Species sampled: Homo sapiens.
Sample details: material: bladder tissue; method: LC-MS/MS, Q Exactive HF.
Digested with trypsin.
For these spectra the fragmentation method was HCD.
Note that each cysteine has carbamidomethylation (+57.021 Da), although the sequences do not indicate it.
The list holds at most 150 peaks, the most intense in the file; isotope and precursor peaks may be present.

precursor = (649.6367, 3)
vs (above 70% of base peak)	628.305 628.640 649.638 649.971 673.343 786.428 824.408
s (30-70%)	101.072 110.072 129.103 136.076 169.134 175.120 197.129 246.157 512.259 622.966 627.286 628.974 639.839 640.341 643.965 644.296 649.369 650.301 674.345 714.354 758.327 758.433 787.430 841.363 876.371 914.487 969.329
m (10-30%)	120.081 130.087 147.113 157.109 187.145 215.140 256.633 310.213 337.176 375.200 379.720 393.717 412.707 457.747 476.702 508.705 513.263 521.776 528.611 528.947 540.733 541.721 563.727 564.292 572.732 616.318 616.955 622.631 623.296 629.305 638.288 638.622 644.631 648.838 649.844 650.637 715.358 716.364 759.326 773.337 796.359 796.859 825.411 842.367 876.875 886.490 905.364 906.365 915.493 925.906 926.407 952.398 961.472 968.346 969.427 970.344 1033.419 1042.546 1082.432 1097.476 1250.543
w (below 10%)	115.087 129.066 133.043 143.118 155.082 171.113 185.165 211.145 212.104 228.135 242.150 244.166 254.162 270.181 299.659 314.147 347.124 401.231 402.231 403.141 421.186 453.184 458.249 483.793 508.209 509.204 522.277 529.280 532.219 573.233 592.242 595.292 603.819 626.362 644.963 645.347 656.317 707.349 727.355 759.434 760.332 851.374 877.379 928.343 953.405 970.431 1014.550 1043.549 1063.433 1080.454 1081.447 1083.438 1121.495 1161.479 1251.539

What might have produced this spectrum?
* RPFSQGLQQM[+15.9949]MDHEAR | 98%

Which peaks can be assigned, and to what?
b6	673.343
prec^3 M+1	649.971
b7	786.428
prec^3	649.638
prec-64^3 M+1	628.640
prec-64^3	628.305
y1	175.120
prec^3 M+2	650.301
y4	512.259
H immonium	110.072
y6	758.327
b8	914.487
Q immonium	101.072
y2	246.157
y5	627.286
y7-64	841.363
prec-17^3	643.965
b6 M+1	674.345
a7	758.433
b7 M+1	787.430
prec-17^3 M+1	644.296
prec-64^3 M+2	628.974
prec-17^3 M+2	644.631
F immonium	120.081
b8^2	457.747
y4^2	256.633
y7	905.364
y4 M+1	513.263
b6^2	337.176
y8	1033.419
y3	375.200
y8-64	969.427
b8 M+1	915.493
b5	616.318
y8-17^2	508.705
prec^3 M+3	650.637
b9	1042.546
y6 M+1	759.326
b9^2	521.776
b7^2	393.717
y9-17^2	572.732
y7-64 M+1	842.367
a8	886.490
y7 M+1	906.365
y9-64	1097.476
prec-64^3 M+3	629.305
y1-18	157.109
a9	1014.550
y8-64 M+1	970.431
a7 M+1	759.434
int GL	171.113
a6	645.347
b3	401.231
b5-18^2	299.659
b10^2	595.292
b9^2 M+1	522.277
b14^2	851.374
y7^2	453.184
y9	1161.479
b2	254.162
b9 M+1	1043.549
y8-18^2	508.209
int LQ	242.150
y7-64^2	421.186
b8^2 M+1	458.249
int GL-28	143.118
b6-17	656.317
y8-17^2 M+1	509.204
y5^2	314.147
y9-17^2 M+1	573.233
prec-17^3 M+3	644.963
y6 M+2	760.332